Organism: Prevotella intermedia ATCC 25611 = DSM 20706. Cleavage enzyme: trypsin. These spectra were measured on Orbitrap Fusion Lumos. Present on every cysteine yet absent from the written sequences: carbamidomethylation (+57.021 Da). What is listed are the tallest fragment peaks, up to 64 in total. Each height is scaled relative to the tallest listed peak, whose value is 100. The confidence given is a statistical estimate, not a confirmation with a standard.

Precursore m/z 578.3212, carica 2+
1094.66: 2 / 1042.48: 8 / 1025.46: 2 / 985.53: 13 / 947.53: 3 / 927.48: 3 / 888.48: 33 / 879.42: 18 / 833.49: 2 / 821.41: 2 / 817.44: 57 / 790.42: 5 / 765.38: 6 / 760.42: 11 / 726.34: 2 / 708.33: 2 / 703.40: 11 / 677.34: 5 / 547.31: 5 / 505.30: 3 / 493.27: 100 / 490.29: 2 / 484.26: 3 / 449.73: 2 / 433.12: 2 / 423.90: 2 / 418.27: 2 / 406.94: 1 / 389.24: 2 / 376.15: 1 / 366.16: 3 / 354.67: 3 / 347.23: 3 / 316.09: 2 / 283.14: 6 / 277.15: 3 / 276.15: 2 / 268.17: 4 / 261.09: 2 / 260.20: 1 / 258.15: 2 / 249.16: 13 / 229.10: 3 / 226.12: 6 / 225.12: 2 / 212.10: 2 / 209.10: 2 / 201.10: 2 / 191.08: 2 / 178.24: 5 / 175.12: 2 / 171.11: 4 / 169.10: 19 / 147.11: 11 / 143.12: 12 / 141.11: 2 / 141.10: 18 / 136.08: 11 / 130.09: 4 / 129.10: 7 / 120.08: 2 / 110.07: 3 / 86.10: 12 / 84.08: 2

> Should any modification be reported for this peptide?
The answer is no.

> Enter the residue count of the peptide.
13 amino acid residues.

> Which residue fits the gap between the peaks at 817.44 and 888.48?
A residue mass of 71.04, that of alanine (A), matches the observed gap of 71.04.

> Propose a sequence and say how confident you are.
GLPAGGPTSASIK
Est. probability: 99%

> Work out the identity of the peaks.
84.08 = Imm-K-NH3 | 86.10 = Imm-L/I | 129.10 = y1-H2O | 130.09 = y1-NH3 | 141.10 = int PA-CO | 143.12 = a2 | 147.11 = y1 | 169.10 = int PA | 171.11 = b2 | 212.10 = int GGP | 226.12 = int PAG | 260.20 = y2 | 268.17 = b3 | 283.14 = int PAGG | 347.23 = y3 | 418.27 = y4 | 484.26 = y11-H2O++ | 493.27 = y11++ | 505.30 = y5 | 703.40 = y7 | 760.42 = y8 | 817.44 = y9 | 888.48 = y10 | 985.53 = y11

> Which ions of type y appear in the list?
y1, y2, y3, y4, y5, y7, y8, y9, y10 and y11.

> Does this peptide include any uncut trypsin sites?
Zero missed sites.

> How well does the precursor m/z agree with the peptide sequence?
theoretical_mz=578.3220; error=-1.5 ppm.